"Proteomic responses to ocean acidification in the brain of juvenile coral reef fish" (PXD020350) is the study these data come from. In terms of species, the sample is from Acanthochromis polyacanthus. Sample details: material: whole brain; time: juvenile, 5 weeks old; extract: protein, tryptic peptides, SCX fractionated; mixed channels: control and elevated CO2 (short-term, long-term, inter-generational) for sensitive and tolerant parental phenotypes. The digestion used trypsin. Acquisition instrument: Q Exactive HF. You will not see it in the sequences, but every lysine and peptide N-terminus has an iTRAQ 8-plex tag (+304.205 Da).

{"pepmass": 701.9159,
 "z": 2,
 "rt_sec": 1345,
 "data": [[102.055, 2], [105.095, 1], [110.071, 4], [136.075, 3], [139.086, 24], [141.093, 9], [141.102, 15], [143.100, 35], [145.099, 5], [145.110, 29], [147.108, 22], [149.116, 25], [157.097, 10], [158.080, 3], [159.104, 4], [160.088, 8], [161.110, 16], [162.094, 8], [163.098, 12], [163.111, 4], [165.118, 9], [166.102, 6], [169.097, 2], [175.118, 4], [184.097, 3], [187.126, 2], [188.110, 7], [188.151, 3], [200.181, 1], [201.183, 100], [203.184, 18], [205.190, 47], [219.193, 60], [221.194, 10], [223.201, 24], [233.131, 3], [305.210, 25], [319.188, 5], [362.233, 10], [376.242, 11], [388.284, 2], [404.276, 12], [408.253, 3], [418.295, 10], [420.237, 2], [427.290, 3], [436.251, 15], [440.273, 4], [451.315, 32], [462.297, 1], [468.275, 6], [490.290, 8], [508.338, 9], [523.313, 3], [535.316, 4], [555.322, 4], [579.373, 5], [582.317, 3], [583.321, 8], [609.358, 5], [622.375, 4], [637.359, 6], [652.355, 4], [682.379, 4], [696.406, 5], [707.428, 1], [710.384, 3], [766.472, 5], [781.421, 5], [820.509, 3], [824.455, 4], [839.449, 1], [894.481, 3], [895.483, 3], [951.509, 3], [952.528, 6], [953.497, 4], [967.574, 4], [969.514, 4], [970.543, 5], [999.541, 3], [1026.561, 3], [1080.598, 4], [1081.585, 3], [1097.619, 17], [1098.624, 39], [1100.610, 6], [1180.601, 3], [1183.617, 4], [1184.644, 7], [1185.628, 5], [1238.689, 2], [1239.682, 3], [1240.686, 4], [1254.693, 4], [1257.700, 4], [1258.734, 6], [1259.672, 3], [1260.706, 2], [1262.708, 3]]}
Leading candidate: MFLQAGK, 90%
Modified residues: only the fixed ones
Mass error: -6.5 ppm
Matched intensity: 14%
Backbone bonds with an ion: 6 of 6
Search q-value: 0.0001
Protein: Biliverdin reductase A (A0A3Q1EC89)
Position in protein: 81-87
Taxon: Acanthochromis polyacanthus
Residues the ladder does not order: none
Labelled peaks: 451.315 y1; 305.210 intact tag; 436.251 b1; 508.338 y2; 583.321 b2; 952.528 b6; 579.373 y3; 696.406 b3; 967.574 y6; 824.455 b4; 555.322 a2; 895.483 b5; 408.253 a1; 820.509 y5; 707.428 y4